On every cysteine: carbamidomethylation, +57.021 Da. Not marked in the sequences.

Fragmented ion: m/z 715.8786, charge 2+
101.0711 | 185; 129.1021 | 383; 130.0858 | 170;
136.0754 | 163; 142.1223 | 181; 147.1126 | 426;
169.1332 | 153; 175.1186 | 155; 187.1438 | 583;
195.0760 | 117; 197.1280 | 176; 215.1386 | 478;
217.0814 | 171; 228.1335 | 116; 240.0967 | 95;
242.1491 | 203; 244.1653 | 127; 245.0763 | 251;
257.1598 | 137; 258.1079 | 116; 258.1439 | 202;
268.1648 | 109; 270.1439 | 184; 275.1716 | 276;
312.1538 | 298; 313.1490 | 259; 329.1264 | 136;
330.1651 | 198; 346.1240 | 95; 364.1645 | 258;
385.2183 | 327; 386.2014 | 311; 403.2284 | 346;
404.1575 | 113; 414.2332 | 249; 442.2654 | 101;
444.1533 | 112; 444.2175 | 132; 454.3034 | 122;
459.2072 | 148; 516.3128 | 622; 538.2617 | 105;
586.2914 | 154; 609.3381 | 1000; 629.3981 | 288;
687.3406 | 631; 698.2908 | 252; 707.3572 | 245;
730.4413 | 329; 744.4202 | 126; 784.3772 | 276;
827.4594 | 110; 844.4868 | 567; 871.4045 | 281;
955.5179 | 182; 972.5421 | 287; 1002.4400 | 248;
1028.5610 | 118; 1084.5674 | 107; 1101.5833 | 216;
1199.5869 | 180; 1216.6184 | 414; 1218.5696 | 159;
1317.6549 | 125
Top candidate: LTDEQNTLLQQK
Confidence in the match: 99%
PTMs: none; Formula: C60H103N17O23; Share of listed intensity explained: 62%; Bond coverage: 11 of 11; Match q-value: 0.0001; Protein match: GRIP and coiled-coil domain-containing protein 2-like (LOC116301995, A0A6P8IJG5); Observed mass: 1429.743 Da; Order taken from the database: none
Labelled peaks:
101.0711 | 185 = Imm-Q; 129.1021 | 383 = y(1)-H2O; 130.0858 | 170 = y(1)-NH3;
136.0754 | 163 = ?; 142.1223 | 181 = ?; 147.1126 | 426 = y(1);
169.1332 | 153 = ?; 175.1186 | 155 = ?; 187.1438 | 583 = a(2);
195.0760 | 117 = ?; 197.1280 | 176 = b(2)-H2O; 215.1386 | 478 = b(2);
217.0814 | 171 = TD internal; 228.1335 | 116 = ?; 240.0967 | 95 = EQ-H2O internal;
242.1491 | 203 = LQ internal; 244.1653 | 127 = ?; 245.0763 | 251 = DE internal;
257.1598 | 137 = y(2)-H2O; 258.1079 | 116 = EQ internal; 258.1439 | 202 = y(2)-NH3;
268.1648 | 109 = ?; 270.1439 | 184 = ?; 275.1716 | 276 = y(2);
312.1538 | 298 = b(3)-H2O; 313.1490 | 259 = ?; 329.1264 | 136 = ?;
330.1651 | 198 = b(3); 346.1240 | 95 = TDE internal; 364.1645 | 258 = ?;
385.2183 | 327 = y(3)-H2O; 386.2014 | 311 = y(3)-NH3; 403.2284 | 346 = y(3);
404.1575 | 113 = ?; 414.2332 | 249 = y(7)-NH3(2+); 442.2654 | 101 = NTLL internal;
444.1533 | 112 = ?; 444.2175 | 132 = ?; 454.3034 | 122 = ?;
459.2072 | 148 = b(4); 516.3128 | 622 = y(4); 538.2617 | 105 = ?;
586.2914 | 154 = ?; 609.3381 | 1000 = ?; 629.3981 | 288 = y(5);
687.3406 | 631 = ?; 698.2908 | 252 = ?; 707.3572 | 245 = precursor-NH3(2+);
730.4413 | 329 = y(6); 744.4202 | 126 = ?; 784.3772 | 276 = ?;
827.4594 | 110 = y(7)-NH3; 844.4868 | 567 = y(7); 871.4045 | 281 = ?;
955.5179 | 182 = y(8)-NH3; 972.5421 | 287 = y(8); 1002.4400 | 248 = ?;
1028.5610 | 118 = ?; 1084.5674 | 107 = y(9)-NH3; 1101.5833 | 216 = y(9);
1199.5869 | 180 = y(10)-NH3; 1216.6184 | 414 = y(10); 1218.5696 | 159 = ?;
1317.6549 | 125 = y(11)

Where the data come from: Origin (species): Actinia fragacea. Experimental condition: material: nematocysts; extract: SDT buffer protein extract, trypsin digest. Proteolysis was carried out with trypsin. The instrument was Q Exactive HF.